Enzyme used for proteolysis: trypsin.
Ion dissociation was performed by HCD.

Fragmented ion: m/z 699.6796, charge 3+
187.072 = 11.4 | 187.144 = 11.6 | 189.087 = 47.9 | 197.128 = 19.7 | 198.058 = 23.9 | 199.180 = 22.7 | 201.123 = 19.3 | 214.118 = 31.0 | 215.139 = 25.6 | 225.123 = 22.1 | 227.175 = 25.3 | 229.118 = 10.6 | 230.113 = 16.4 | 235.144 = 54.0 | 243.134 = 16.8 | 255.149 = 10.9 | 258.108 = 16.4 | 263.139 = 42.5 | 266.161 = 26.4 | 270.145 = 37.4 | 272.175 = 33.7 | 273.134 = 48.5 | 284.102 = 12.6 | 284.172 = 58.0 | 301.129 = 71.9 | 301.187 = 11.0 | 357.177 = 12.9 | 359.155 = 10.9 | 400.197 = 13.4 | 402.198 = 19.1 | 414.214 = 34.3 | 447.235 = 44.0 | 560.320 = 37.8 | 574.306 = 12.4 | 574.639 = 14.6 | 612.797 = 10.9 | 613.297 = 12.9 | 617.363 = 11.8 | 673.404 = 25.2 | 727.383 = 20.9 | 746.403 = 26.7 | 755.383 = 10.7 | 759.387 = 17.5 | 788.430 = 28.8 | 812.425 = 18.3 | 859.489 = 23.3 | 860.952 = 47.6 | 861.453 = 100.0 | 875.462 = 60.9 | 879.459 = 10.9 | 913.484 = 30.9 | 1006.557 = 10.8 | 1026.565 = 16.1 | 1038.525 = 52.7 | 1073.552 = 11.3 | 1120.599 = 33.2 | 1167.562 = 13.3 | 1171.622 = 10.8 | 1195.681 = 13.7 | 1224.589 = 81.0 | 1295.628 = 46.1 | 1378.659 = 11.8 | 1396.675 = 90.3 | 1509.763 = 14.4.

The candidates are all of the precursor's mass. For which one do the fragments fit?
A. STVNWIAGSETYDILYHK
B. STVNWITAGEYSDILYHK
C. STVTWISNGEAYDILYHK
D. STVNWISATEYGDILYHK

Choose B, STVNWITAGEYSDILYHK. b and y ions with a match: 10 for A, 16 for B, 6 for C and 10 for D.

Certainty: 99%
Peak labels: 189.087 b2, 230.113 int(TAG), 258.108 int(AGE), 266.161 y2-H2O, 270.145 b3-H2O, 284.172 y2, 359.155 int(TAGE), 400.197 int(VNW), 402.198 b4, 414.214 int(NWI), 447.235 y3, 560.320 y4, 612.797 y10²⁺, 613.297 y10²⁺+i, 673.404 y5, 755.383 y13²⁺, 788.430 y6, 875.462 y7, 1038.525 y8, 1167.562 y9, 1224.589 y10, 1295.628 y11, 1378.659 y12-H2O, 1396.675 y12, 1509.763 y13